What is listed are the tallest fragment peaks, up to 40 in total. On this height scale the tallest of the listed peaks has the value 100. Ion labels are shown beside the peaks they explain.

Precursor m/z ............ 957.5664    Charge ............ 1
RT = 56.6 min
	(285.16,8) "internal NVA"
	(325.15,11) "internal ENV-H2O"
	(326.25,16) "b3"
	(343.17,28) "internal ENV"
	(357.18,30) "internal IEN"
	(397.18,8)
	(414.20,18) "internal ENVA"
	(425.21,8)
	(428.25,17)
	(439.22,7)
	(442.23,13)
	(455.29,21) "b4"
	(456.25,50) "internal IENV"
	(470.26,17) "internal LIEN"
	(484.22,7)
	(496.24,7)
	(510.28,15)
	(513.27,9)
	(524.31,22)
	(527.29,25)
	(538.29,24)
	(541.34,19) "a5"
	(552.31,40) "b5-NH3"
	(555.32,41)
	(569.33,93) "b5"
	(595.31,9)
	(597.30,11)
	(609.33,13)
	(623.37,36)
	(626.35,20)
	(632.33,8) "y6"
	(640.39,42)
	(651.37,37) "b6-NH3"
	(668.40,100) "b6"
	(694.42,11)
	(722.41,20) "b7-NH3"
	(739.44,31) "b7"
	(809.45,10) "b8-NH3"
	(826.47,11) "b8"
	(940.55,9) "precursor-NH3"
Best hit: VLIENVASL
ID confidence: 99%
Precursor error: +5.1 ppm
Matched intensity: 62%
Backbone bonds with an ion: 6 of 8
Taxon: Homo sapiens
Neutral mass: 956.559 Da

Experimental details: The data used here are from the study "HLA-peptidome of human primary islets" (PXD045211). The sample comes from Homo sapiens. Conditions of this sample: material: pancreatic islets; clinical group: non-diabetic donor; treatment: none (untreated); extract: HLA class I-bound peptides (W6/32 immunoprecipitation). The spectra come from peptides that were not subjected to protease digestion. Mass spectrometer: timsTOF SCP.